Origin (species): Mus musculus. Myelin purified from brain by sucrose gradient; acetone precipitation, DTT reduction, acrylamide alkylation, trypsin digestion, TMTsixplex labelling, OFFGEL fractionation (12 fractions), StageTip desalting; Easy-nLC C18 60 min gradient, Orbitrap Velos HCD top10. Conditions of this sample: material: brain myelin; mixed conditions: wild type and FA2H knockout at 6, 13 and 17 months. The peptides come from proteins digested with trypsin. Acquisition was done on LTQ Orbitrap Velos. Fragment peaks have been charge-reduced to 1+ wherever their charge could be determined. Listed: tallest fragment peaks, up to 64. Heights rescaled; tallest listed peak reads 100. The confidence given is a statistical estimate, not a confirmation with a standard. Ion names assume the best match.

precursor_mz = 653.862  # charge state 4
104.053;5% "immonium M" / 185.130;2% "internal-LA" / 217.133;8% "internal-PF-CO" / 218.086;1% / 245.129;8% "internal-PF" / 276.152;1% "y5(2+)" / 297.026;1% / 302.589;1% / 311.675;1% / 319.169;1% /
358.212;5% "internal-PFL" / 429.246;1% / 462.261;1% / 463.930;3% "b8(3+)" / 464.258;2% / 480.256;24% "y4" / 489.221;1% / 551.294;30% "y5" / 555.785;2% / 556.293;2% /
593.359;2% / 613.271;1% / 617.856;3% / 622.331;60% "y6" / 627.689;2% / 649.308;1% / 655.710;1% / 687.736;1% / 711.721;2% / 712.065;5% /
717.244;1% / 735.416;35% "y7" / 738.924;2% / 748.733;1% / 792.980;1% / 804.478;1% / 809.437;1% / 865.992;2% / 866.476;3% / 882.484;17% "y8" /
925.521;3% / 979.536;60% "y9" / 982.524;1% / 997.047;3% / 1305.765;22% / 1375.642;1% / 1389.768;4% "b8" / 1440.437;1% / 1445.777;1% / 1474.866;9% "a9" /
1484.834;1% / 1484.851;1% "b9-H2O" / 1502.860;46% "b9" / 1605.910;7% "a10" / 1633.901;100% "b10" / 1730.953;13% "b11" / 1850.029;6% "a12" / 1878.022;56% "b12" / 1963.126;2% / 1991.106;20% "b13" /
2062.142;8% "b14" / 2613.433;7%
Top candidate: [+229.1629]-RVDK[+229.1629]EESSLMPFLAAGFTR
Conf.: 90%
Modifications: a TMT 6/10/11-plex tag on the N-terminus and a TMT 6/10/11-plex tag on K4
Matched intensity: 86%
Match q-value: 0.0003
Protein: High affinity cAMP-specific and IBMX-insensitive 3',5'-cyclic phosphodiesterase 8A (Pde8a, O88502)
Protein's organism: Mus musculus
Stretches of unproven order: R1-S8, G16-R19